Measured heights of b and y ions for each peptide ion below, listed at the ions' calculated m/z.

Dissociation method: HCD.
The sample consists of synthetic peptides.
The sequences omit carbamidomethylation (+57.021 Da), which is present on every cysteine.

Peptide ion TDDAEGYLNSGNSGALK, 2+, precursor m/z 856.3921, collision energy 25
147.113	11	y1
217.082	9	b2
260.197	9	y2
332.109	35	b3
403.146	18	b4
475.287	9	y5
532.189	20	b5
589.210	8	b6
589.330	7	y6
646.352	20	y7
690.841	7	y14^2
733.384	24	y8
752.273	13	b7
847.427	100	y9
865.357	12	b8
960.511	69	y10
1123.574	16	y11
1180.596	61	y12
1309.638	17	y13

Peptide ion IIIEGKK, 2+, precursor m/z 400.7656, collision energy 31
147.113	74	y1
227.175	32	b2
275.208	15	y2
332.229	36	y3
461.272	30	y4
574.356	100	y5
687.440	28	y6

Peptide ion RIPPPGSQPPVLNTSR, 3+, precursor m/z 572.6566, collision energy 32
175.119	3	y1
184.126	14	b3^2
232.653	17	b4^2
262.151	1	y2
270.192	20	b2
281.179	6	b5^2
309.690	9	b6^2
345.201	1	y6^2
353.206	7	b7^2
363.199	2	y3
367.245	8	b3
393.727	18	y7^2
417.235	3	b8^2
442.253	100	y8^2
464.298	4	b4
465.761	3	b9^2
477.242	7	y4
590.326	14	y5
618.372	20	b6
620.364	1	b12^2
675.362	3	y13^2
689.394	9	y6
705.404	13	b7
723.889	1	y14^2
786.447	50	y7
833.463	47	b8
883.500	72	y8
1011.558	1	y9
1155.612	1	y11

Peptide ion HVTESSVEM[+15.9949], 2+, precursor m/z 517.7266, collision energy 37
166.053	100	y1
237.135	35	b2
295.096	8	y2
467.225	7	b4
641.289	25	b6
740.357	18	b7
869.400	10	b8

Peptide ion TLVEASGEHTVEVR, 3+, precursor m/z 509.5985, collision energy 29
175.119	4	y1
215.139	45	b2
274.187	18	y2
314.207	4	b3
370.706	5	y6^2
403.230	3	y3
435.227	1	y7^2
443.250	1	b4
463.738	6	y8^2
502.298	4	y4
507.254	18	y9^2
542.773	40	y10^2
603.346	9	y5
607.294	55	y11^2
656.828	100	y12^2
713.370	4	y13^2
740.405	10	y6
869.448	2	y7
926.469	6	y8
1013.501	6	y9
1084.538	9	y10
1213.581	1	y11

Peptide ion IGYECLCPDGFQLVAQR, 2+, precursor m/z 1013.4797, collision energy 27
175.119	8	y1
303.178	5	y2
334.176	4	b3
374.215	27	y3
463.219	7	b4
473.283	11	y4
586.367	8	y5
623.249	14	b5
645.817	3	y11^2
714.426	5	y6
736.333	8	b6
782.374	2	y13^2
846.895	1	y14^2
861.494	2	y7
896.364	11	b7
918.516	16	y8
928.427	2	y15^2
1033.542	4	y9
1108.444	2	b9
1130.595	100	y10
1290.626	50	y11
1403.710	15	y12
1440.592	2	b12
1553.676	2	b13
1563.741	13	y13
1652.745	5	b14
1692.783	2	y14

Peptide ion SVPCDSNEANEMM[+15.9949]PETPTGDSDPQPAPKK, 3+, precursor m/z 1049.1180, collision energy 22
187.108	27	b2
372.261	9	y3
383.235	39	y7^2
484.264	11	y9^2
540.350	15	y5
570.288	6	y11^2
669.338	49	y13^2
719.862	25	y14^2
765.462	60	y7
832.910	88	y16^2
889.336	5	b8
906.428	10	y17^2
971.948	8	y18^2
1036.469	7	y19^2
1093.491	15	y20^2
1129.009	18	y21^2
1193.531	6	y22^2
1250.552	9	y23^2
1294.068	14	y24^2
1337.670	28	y13
1351.581	15	y25^2
1431.597	15	y26^2
1438.717	5	y14
1480.123	100	y27^2
1481.534	11	b13
1664.813	8	y16

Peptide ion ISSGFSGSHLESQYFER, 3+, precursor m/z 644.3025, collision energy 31
175.119	15	y1
201.123	36	b2
226.119	4	y3^2
304.162	4	y2
451.230	6	y3
492.245	2	b5
604.788	16	y9^2
614.293	12	y4
648.304	6	y10^2
676.815	17	y11^2
720.331	51	y12^2
742.352	7	y5
793.865	23	y13^2
814.373	3	b15^2
822.376	40	y14^2
829.384	21	y6
860.390	8	b9
865.892	100	y15^2
909.408	76	y16^2
958.427	32	y7
1071.510	21	y8
1208.569	9	y9
1295.601	4	y10
1352.623	5	y11

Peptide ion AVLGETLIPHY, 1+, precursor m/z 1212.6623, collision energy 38
171.113	23	b2
284.197	20	b3
319.140	100	y2
341.218	9	b4
416.193	60	y3
470.261	9	b5
571.309	17	b6
684.393	3	b7

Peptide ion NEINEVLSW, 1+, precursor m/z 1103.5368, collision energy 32
205.097	4	y1
244.093	100	b2
292.129	10	y2
357.177	83	b3
405.213	2	y3
471.220	19	b4
600.262	72	b5
699.331	24	b6
812.415	7	b7